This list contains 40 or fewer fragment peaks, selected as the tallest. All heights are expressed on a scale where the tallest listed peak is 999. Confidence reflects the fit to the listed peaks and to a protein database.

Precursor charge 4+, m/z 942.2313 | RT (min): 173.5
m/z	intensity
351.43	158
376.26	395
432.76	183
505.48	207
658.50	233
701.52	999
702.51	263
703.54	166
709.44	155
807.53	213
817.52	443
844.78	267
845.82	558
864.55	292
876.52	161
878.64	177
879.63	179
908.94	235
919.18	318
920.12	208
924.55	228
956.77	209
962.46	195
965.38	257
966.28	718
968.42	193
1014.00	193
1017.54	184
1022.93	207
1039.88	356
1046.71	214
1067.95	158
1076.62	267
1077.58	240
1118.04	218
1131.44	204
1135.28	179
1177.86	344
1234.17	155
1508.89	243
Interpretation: [TMT6plex]-AFAGDIAN[Deamidated]QLATDAVQIFGGYGFNTEYPVEK[TMT6plex]
Probability: 25%
Runners-up: [TMT6plex]-AFAGDIANQ[Deamidated]LATDAVQIFGGYGFNTEYPVEK[TMT6plex] - 5%
Precursor neutral mass: 3764.896 Da
Labelled peaks, taking the likeliest candidate: 351.43 [y(4)^2], 376.26 [y(1)], 432.76 [y(5)^2], 505.48 [y(2)], 701.52 [y(4)], 702.51 [y(4) iso1], 845.82 [y(13)^2], 864.55 [y(5)], 908.94 [b(16)^2], 919.18 [y(14)^2], 956.77 [b(17)-H2O^2], 965.38 [b(17)^2], 1039.88 [y(16)^2], 1067.95 [b(19)^2], 1076.62 [y(7)-H2O], 1177.86 [b(21)^2]

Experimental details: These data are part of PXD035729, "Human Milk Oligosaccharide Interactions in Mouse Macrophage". Organism(s): Mus musculus. The sample: strain: RAW 264.7; material: macrophage cells; extract: streptavidin enrichment of probe-crosslinked proteins. Digestion protease: trypsin. Precursors were fragmented using CID. Low-resolution MS/MS; allow 0.5 m/z on fragment masses.